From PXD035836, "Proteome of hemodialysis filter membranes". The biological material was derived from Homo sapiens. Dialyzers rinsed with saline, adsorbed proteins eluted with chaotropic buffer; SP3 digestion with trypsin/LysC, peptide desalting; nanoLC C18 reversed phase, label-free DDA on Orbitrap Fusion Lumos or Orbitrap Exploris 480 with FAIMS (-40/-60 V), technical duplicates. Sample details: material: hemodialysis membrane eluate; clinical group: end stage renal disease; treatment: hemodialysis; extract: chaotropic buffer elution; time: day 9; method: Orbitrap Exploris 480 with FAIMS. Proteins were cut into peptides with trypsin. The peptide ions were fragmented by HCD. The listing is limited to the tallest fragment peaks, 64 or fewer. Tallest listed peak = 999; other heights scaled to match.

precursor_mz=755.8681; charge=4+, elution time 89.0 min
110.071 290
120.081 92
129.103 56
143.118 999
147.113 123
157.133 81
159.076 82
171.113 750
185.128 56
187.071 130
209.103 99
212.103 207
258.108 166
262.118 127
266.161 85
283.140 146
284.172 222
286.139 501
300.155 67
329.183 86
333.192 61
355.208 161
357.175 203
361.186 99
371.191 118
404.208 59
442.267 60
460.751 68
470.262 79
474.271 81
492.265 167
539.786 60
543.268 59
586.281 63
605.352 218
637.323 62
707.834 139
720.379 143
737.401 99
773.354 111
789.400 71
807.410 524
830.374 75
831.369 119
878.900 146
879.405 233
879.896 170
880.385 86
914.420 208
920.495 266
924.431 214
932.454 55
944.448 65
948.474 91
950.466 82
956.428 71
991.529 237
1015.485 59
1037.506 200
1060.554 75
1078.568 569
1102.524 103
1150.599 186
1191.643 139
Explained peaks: no ion series assigned
Best hit: unassigned
Measured neutral mass: 3019.443 Da